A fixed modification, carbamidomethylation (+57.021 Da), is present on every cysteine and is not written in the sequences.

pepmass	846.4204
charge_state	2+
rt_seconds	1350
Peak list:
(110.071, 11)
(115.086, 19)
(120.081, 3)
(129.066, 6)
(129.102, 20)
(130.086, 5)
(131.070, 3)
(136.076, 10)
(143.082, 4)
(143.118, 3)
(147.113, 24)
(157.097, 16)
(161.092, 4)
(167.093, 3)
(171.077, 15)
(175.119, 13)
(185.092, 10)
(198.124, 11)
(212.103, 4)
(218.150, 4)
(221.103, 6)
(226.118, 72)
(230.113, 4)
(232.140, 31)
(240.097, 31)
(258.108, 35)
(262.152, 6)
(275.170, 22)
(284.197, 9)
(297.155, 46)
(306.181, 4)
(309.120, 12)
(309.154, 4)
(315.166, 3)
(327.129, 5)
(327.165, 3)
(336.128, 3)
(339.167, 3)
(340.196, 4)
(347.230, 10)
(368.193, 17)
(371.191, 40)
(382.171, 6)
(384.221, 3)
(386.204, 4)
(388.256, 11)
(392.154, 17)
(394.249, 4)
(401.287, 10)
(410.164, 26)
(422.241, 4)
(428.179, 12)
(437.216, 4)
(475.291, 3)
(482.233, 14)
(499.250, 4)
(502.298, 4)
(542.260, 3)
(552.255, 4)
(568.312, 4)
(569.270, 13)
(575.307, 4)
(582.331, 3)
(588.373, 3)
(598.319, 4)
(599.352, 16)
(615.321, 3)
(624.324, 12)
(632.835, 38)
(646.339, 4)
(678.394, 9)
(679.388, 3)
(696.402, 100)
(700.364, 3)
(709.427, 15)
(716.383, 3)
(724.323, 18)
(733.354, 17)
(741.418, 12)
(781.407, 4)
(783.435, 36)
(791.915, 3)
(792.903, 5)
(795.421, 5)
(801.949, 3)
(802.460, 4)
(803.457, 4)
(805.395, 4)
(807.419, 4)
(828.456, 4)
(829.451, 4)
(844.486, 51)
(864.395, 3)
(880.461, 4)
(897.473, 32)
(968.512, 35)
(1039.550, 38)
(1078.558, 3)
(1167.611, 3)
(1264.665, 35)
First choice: (pyro)-QQSTPQAANSPPNLGAK
Match confidence: 99%
Calculated monoisotopic mass: 1690.8275 Da; Source protein: Lysine-specific demethylase 3A (KDM3A, Q9Y4C1); Observed mass: 1690.826 Da; Residues whose order the peaks leave open: Q1-Q2
Matched peaks: y1 at 147.113; y2 at 218.150; y3 at 275.170; y4 at 388.256; y5 at 502.298; y6 at 599.352; y7 at 696.402; y8 at 783.435; y9 at 897.473; y10 at 968.512; y11 at 1039.550; y12 at 1167.611; y13 at 1264.665; y13++ at 632.835; b2 at 240.097; b3 at 327.129; b4 at 428.179; b7 at 724.323; y1-H2O at 129.102; y1-NH3 at 130.086; y6-NH3 at 582.331; y9-NH3 at 880.461; y12-H2O++ at 575.307; y13-NH3++ at 624.324; b3-H2O at 309.120; b4-H2O at 410.164; a2 at 212.103; internal AA-CO at 115.086; internal GA at 129.066; internal AA at 143.082; internal SP-CO at 157.097; internal SP at 185.092; internal PQ-CO at 198.124; internal PQ at 226.118; internal PQA at 297.155; internal PPN at 309.154; internal TPQ at 327.165; internal PQAA at 368.193; internal PPNL at 422.241; internal PQAAN at 482.233; internal PQAANS at 569.270

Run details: Sample species: Homo sapiens. Conditions of this sample: run type: fraction series; strain: MHCC97H; material: cells; health: hepatocellular carcinoma; method: Q Exactive, data-dependent LC-MS/MS. Fragment ions were generated by HCD.